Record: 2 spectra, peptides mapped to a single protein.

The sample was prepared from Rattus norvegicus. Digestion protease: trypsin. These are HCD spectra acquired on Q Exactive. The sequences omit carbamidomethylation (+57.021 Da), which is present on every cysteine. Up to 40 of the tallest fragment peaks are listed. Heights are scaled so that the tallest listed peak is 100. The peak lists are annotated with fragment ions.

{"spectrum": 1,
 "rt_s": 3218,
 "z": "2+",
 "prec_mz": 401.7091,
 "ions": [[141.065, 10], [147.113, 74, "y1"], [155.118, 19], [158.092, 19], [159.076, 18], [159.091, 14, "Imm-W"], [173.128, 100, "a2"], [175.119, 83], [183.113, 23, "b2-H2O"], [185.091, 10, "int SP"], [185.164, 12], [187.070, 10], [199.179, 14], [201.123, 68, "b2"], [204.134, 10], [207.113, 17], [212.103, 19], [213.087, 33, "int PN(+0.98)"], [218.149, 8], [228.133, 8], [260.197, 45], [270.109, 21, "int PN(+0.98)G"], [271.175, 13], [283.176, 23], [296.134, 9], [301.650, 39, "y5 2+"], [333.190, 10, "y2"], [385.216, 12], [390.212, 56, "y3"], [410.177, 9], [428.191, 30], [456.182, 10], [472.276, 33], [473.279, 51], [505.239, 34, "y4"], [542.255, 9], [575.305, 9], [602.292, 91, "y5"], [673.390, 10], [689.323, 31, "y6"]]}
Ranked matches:
* LSPN(+0.98)GWK	high, 99%

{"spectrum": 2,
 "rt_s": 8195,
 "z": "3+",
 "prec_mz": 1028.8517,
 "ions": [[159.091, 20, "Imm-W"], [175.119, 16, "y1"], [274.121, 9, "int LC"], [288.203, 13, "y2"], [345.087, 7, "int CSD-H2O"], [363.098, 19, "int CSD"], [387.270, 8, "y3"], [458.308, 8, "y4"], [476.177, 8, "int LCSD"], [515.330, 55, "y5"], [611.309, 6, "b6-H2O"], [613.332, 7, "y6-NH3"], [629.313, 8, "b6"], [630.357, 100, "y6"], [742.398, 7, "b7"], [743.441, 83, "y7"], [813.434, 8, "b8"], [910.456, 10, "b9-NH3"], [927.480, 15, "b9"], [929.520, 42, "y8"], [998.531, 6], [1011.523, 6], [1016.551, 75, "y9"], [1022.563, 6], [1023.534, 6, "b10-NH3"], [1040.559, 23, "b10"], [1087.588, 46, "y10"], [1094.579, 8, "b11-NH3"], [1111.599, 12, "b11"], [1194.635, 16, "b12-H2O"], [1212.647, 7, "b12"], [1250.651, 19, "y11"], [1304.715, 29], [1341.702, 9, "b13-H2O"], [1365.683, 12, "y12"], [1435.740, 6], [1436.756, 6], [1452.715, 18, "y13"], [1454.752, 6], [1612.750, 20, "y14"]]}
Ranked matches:
* LGTVEELANLATFLCSDYASWIN(+0.98)GAVIR	high, 99%

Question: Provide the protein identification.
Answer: 2,4-dienoyl-CoA reductase [(3E)-enoyl-CoA-producing], mitochondrial (Decr1, Q64591).

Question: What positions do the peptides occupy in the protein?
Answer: LSPNGWK (156-162), LGTVEELANLATFLCSDYASWINGAVIR (271-298).

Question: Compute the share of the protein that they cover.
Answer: Covered: 35 of 335 residues = 10%.